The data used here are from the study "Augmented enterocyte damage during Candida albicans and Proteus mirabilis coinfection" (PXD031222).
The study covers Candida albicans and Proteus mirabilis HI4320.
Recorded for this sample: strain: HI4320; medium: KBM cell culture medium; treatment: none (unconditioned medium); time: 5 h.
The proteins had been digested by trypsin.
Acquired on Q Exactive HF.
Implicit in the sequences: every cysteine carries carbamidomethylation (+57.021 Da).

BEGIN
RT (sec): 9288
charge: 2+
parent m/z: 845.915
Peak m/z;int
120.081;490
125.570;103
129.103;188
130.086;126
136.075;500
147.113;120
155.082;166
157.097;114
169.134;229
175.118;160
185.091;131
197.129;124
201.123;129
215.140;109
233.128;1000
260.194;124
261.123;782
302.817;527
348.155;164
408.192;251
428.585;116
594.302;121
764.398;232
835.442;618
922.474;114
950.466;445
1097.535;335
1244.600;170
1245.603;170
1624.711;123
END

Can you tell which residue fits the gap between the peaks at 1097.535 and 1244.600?
Between the peaks lies a gap of 147.065, matching phenylalanine (F), for which the residue mass is 147.068.

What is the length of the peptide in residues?
The peptide is 15 residues long.

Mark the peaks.
835.442: y_8, 136.075: imm Y, 120.081: imm F, 950.466: y_9, 1097.535: b_10, 408.192: internal PYF, 764.398: y_7, 1245.603: b_11 13C, 1244.600: b_11, 348.155: internal SPY, 175.118: y_1, 594.302: b_5

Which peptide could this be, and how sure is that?
VSPYFFN(+0.98)AGLFNTGR, 0.99

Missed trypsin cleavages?
Zero missed sites.

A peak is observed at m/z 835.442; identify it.
The peak at m/z 835.442 is y_8: the last 8 residues (AGLFNTGR), charge 1+.